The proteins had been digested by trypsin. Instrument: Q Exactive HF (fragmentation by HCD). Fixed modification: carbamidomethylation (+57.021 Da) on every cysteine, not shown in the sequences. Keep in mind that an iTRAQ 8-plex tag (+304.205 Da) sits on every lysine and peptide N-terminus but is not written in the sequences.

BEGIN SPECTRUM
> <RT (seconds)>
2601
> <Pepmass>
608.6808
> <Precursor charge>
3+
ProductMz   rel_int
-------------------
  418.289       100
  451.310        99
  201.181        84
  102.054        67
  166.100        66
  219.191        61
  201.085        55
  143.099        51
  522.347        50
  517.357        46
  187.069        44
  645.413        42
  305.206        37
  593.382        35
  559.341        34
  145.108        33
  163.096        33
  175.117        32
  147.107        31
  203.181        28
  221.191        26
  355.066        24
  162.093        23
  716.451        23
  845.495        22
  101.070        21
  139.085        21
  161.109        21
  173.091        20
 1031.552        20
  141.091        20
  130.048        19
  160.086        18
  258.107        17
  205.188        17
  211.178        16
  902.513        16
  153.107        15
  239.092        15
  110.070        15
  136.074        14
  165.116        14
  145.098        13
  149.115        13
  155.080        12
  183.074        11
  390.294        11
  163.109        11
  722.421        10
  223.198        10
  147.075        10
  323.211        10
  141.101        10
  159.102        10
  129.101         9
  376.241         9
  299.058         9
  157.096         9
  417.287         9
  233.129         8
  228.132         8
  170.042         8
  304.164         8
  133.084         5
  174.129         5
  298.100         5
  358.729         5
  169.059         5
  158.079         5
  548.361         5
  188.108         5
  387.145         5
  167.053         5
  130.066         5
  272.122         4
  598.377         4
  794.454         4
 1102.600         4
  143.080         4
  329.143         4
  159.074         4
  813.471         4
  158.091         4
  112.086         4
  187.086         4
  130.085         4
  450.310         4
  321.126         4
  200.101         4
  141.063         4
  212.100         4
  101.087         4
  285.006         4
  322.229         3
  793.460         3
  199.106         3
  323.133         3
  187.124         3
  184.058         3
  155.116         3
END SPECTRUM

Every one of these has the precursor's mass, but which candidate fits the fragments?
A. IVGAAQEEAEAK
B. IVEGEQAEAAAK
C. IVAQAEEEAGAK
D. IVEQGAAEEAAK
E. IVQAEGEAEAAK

E = IVQAEGEAEAAK. How many b and y ions does each candidate match? 8 for A, 7 for B, 5 for C, 8 for D and 13 for E.

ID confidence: secure, 99%
Fragment ions:
- 101.070: immonium Q
- 102.054: immonium E
- 258.107: internal AEG
- 272.122: internal AEA
- 305.206: whole tag
- 329.143: internal QAE
- 387.145: internal AEGE
- 390.294: a1+
- 418.289: b1+
- 451.310: y1+
- 517.357: b2+
- 522.347: y2+
- 593.382: y3+
- 645.413: b3+
- 716.451: b4+
- 722.421: y4+
- 793.460: y5+
- 845.495: b5+
- 902.513: b6+
- 1031.552: b7+
- 1102.600: b8+